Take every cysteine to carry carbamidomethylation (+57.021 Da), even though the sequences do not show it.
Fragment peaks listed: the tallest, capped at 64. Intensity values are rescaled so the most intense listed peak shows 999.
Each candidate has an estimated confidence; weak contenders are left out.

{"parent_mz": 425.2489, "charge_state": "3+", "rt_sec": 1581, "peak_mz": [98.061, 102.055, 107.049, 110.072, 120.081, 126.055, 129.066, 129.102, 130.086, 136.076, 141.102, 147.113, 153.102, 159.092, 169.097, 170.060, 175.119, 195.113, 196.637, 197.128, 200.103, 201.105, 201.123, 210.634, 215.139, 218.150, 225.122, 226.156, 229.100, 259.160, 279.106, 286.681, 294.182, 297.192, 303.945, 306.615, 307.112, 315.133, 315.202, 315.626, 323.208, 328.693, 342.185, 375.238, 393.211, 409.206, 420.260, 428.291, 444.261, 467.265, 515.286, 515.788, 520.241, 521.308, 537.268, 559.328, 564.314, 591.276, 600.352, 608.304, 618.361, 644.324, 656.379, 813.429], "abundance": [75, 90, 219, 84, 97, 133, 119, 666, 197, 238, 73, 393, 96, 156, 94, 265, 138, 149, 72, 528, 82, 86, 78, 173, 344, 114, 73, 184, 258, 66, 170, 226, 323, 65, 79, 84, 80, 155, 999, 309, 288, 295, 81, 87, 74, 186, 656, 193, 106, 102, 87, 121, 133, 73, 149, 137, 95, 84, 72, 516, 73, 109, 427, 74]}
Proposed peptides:
* KPPPPTPMIPAK (0.99)
Share of listed intensity explained: 47%
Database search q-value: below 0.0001
Residues whose order the peaks leave open: K1-P2
Assigned peaks: {"129.102": "y1-H2O", "130.086": "y1-NH3", "147.113": "y1", "153.102": "b3-H2O 2+", "201.123": "y2-NH3", "210.634": "b4 2+", "218.150": "y2", "226.156": "b2", "259.160": "b5 2+", "297.192": "y3-H2O", "315.202": "y3", "323.208": "b3", "328.693": "y6 2+", "342.185": "int. PMI", "393.211": "int. PPPT", "420.260": "b4", "428.291": "y4", "467.265": "y9-H2O 2+", "515.788": "y10-H2O 2+", "559.328": "y5", "564.314": "b11 2+", "600.352": "b6-H2O", "618.361": "b6", "656.379": "y6"}

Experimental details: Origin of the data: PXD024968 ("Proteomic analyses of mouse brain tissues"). organism=Mus musculus. The study examines brain proteome changes in a creatine transporter (Slc6a8) knockout mouse model of creatine transporter deficiency and the effect of intranasal dodecyl creatine ester treatment. Label-free proteomics was done on cortex, hippocampus, cerebellum, brain stem and muscle from wild-type, vehicle-treated knockout and treated knockout mice (8 per group). This run set holds vehicle-treated knockout and wild-type mice. The peptides come from proteins digested with trypsin. The mass spectrometer used was Q Exactive HF, with HCD as the fragmentation method.